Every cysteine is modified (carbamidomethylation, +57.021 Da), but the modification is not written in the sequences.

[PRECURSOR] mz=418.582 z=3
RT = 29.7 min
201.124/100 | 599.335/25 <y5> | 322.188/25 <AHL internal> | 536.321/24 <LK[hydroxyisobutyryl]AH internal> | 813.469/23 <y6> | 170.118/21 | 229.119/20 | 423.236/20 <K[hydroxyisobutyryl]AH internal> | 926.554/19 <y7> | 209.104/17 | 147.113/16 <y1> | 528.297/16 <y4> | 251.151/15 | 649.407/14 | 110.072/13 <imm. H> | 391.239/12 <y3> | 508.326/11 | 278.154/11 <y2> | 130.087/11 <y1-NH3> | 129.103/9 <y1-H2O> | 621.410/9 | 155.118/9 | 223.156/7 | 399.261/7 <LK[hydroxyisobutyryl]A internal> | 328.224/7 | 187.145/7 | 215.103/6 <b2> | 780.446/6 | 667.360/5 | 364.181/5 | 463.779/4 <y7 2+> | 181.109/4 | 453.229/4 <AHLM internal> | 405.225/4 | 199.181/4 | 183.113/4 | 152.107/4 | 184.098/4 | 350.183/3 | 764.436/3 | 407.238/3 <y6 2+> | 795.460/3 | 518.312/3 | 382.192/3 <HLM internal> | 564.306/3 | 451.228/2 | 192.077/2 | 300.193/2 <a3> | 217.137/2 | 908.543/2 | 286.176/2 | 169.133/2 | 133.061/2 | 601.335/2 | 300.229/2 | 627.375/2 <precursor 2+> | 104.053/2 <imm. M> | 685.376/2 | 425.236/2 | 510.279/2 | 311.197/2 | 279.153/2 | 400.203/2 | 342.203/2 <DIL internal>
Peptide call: VDILK[hydroxyisobutyryl]AHLMK (fairly high, 90%)
Modified residues: hydroxyisobutyrylation on K5
Calculated monoisotopic mass: 1252.7213 Da
Matched intensity: 45%
Bond coverage: 8 of 9
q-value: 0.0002
Protein: Protein phosphatase 3 catalytic subunit alpha (Ppp3ca, P63328)
Measured neutral mass: 1252.724 Da
Stretches of unproven order: V1-D2

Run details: Derived from Mus musculus. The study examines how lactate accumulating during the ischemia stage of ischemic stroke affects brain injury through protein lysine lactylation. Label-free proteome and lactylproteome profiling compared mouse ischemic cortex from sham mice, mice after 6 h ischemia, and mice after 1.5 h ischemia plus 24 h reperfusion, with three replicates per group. Proteins were cut into peptides with trypsin. Instrument used: Q Exactive Plus. Fragmentation used: HCD.